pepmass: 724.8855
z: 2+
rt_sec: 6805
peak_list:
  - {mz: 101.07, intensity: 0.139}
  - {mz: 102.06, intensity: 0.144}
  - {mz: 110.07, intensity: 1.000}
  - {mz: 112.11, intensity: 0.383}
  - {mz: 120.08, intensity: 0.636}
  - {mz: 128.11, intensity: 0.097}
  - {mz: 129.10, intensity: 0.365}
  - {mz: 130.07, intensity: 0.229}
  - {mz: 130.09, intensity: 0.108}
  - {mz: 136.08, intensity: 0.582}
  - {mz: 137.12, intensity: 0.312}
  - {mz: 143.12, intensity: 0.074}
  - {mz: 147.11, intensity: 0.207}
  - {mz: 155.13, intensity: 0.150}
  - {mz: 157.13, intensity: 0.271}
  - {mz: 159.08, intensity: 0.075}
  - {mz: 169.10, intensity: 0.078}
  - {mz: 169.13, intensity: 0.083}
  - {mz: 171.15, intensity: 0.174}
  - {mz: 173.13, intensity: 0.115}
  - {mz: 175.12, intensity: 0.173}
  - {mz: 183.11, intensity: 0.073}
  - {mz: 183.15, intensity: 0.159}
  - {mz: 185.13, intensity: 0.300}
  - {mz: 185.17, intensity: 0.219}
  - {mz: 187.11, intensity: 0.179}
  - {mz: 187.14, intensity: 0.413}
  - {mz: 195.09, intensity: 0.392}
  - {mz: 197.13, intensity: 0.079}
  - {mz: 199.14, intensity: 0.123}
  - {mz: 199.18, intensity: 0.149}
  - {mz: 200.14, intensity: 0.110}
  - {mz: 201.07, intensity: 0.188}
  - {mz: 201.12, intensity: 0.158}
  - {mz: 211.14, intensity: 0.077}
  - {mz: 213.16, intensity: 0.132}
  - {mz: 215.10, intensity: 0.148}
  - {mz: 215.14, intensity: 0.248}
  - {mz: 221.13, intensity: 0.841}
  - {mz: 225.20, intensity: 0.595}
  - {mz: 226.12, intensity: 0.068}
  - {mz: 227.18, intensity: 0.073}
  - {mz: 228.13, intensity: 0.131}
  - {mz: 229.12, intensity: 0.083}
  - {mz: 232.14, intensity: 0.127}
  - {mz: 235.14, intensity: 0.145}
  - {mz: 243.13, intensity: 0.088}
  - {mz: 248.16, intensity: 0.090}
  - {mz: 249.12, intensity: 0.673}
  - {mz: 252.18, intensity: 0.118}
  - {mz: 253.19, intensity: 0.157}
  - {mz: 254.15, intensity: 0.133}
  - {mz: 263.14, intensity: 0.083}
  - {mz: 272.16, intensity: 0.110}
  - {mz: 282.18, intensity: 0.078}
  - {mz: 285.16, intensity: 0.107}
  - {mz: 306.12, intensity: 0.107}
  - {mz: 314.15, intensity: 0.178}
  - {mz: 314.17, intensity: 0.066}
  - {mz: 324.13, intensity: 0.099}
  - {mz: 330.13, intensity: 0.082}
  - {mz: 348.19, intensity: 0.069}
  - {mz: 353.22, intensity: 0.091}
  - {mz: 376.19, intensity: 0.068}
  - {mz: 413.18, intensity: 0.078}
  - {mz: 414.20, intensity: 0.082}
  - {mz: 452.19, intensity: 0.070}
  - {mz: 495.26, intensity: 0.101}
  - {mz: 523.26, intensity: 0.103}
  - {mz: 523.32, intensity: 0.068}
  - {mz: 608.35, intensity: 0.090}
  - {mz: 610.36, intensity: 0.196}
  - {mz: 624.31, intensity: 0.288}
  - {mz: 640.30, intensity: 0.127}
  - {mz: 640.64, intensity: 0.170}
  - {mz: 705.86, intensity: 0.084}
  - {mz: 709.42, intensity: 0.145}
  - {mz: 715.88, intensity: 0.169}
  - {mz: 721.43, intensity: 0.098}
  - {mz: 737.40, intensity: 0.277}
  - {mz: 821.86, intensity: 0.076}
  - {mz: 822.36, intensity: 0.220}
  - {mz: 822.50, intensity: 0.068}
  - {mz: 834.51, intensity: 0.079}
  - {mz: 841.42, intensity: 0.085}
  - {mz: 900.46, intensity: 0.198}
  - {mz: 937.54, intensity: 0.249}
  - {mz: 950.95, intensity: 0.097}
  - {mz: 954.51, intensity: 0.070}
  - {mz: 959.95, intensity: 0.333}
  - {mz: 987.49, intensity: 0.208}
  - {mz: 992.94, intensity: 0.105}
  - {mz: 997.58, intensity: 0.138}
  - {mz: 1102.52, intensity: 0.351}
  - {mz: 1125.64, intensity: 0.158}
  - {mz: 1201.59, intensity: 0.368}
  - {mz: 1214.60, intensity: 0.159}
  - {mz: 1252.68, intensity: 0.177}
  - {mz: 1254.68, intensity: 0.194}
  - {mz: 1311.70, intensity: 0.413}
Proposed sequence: HGEQYLLIYFR(+10)
P(correct): 0.99
Formula: C63[13C]6H99N13[15N]4O17 | Monoisotopic mass: 1447.7488 Da | Mass error: +5.3 ppm | Backbone bonds with an ion: 9 of 10 | Neutral mass: 1447.756 Da
Labelled peaks:
* 101.07 = immonium Q
* 102.06 = immonium E
* 110.07 = immonium H
* 120.08 = immonium F
* 136.08 = immonium Y
* 185.13 = y1
* 195.09 = b2
* 306.12 = b3-18
* 324.13 = b3
* 452.19 = b4
* 495.26 = y3
* 608.35 = y4
* 624.31 = b10-17(2+)
* 715.88 = precursor-18(2+)
* 721.43 = y5
* 834.51 = y6
* 841.42 = b7
* 954.51 = b8
* 997.58 = y7
* 1125.64 = y8
* 1254.68 = y9
* 1311.70 = y10

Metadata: Sampled organism(s): Drosophila melanogaster. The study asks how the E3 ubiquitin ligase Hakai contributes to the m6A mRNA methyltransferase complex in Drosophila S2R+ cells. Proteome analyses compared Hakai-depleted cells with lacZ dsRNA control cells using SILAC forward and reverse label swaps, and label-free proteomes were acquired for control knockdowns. The sample: strain: S2R+; material: cells; silac mix: Hakai knockdown (heavy) vs lacZ control knockdown (light), forward. The proteins had been digested by trypsin. Acquired on Q Exactive Plus with HCD.